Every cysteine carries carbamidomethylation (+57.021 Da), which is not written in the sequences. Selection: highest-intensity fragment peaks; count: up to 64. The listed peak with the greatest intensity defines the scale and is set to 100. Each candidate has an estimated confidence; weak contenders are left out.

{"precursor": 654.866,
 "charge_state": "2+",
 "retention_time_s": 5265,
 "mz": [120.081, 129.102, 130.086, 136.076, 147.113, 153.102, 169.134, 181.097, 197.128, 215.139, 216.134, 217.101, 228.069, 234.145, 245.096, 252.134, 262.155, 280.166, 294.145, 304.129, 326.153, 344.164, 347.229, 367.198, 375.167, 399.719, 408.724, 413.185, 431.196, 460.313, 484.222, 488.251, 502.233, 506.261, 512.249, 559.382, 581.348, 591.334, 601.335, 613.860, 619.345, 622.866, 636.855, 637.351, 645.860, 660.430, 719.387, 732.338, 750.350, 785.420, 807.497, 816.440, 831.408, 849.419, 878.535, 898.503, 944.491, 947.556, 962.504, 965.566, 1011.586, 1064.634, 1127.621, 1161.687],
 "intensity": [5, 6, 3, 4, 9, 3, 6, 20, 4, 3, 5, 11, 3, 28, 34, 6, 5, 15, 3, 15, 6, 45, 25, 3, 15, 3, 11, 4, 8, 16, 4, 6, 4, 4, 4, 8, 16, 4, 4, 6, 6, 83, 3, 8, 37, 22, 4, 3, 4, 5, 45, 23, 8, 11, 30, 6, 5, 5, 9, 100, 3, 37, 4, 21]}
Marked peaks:
mz,ion
120.08,imm(F)
129.10,y1-H2O
130.09,y1-NH3
147.11,y1
169.13,internal-PV-CO
181.10,b2-CH4SO
197.13,internal-PV
216.13,y2-H2O
217.10,a2
234.15,y2
245.10,b2
280.17,b3-CH4SO
326.15,b3-H2O
344.16,b3
347.23,y3
367.20,b4-CH4SO
413.19,b4-H2O
431.20,b4
460.31,y4
484.22,b5-H2O
502.23,b5
559.38,y5
581.35,y11 2+
622.87,precursor-CH4SO 2+
645.86,precursor-H2O 2+
660.43,y6
732.34,b7-H2O
750.35,b7
785.42,b8-CH4SO
807.50,y7
831.41,b8-H2O
849.42,b8
878.54,y8
898.50,b9-CH4SO
944.49,b9-H2O
947.56,y9-H2O
962.50,b9
965.57,y9
1011.59,b10-CH4SO
1064.63,y10
1161.69,y11
Best candidate: M(+15.99)PVSAFTVILSK [0.99]
Mods: oxidation on M1 | Theoretical neutral mass: 1307.7159 Da | Explained intensity: 83% | Backbone bonds with an ion: 11 of 11 | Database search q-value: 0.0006 | Source protein: Collagen alpha-1(X) chain (COL10A1, Q03692) | Position in protein: 549-560 | Neutral mass: 1307.717 Da | Cleavage: one end was not made by the enzyme | Order not shown by the fragments: none

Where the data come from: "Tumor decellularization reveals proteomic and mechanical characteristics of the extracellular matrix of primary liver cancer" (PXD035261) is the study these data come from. The material is from Homo sapiens. The digest was prepared with trypsin. Data were collected with HCD fragmentation on Orbitrap Fusion Lumos.